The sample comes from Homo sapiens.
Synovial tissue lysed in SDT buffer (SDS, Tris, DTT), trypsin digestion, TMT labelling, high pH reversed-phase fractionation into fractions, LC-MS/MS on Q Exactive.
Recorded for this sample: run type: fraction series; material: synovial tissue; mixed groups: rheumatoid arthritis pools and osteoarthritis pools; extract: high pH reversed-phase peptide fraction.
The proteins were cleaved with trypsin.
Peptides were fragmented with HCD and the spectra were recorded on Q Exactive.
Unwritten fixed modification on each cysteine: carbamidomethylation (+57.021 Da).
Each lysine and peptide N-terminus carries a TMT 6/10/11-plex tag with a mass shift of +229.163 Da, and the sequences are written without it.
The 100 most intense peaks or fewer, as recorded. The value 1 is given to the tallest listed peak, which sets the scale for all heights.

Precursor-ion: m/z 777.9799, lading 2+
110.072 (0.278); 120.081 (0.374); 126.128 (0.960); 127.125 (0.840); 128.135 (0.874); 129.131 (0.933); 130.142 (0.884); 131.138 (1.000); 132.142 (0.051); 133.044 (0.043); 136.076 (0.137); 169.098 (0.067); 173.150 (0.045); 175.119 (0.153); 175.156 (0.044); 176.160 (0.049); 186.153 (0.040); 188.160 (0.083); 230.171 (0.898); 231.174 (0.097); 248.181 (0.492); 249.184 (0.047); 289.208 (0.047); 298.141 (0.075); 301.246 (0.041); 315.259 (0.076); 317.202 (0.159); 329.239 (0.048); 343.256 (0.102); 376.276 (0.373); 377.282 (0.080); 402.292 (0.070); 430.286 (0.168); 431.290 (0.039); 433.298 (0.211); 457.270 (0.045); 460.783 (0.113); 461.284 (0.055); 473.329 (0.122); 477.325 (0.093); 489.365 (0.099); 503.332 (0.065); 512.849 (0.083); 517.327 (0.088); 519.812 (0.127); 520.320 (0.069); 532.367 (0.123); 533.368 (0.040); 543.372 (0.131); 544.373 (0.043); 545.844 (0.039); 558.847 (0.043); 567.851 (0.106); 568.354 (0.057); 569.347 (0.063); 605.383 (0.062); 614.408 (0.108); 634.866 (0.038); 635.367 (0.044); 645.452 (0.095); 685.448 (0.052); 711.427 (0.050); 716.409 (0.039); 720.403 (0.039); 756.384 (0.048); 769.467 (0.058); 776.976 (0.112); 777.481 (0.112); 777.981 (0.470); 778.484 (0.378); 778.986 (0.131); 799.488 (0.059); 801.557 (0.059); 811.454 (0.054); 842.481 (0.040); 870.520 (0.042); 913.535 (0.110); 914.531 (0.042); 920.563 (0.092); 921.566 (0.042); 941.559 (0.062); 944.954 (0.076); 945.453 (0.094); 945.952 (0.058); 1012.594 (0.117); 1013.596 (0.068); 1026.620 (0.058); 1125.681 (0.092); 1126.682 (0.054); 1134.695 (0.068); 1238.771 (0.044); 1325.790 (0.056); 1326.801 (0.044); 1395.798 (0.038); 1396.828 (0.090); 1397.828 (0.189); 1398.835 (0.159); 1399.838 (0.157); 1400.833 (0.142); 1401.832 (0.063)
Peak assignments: 175.12 = y1, 870.52 = y8, 941.56 = y9, 1012.59 = y10, 1125.68 = y11, 1238.77 = y12, 317.20 = b1, 430.29 = b2, 543.37 = b3, 614.41 = b4, 685.45 = b5, 799.49 = b6, 913.54 = b7, 1026.62 = b8, 289.21 = a1, 402.29 = a2, 769.47 = parent-NH3^2, 777.98 = parent^2, 230.17 = whole tag, 126.13 = reporter ion, 127.13 = reporter ion, 128.14 = reporter ion, 129.13 = reporter ion, 130.14 = reporter ion, 131.14 = reporter ion, 132.14 = reporter ion isotope, 231.17 = whole tag isotope, 431.29 = b2 isotope, 544.37 = b3 isotope, 778.48 = parent^2 isotope, 778.99 = parent^2 2nd isotope, 914.53 = b7 isotope, 1013.60 = y10 isotope, 1126.68 = y11 isotope
Candidates:
  SLLAANNLLAGLR (very high)
PTMs: only the fixed ones
Formula: C66[13C]4H124N19[15N]O19
Monoisotopic mass: 1553.9456 Da
Error: -0.2 ppm
Explained intensity: 60%
Bond coverage: 9 of 12
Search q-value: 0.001
Protein match: Glyoxylate reductase/hydroxypyruvate reductase (GRHPR, Q9UBQ7)
Peptide ends: one end was not made by the enzyme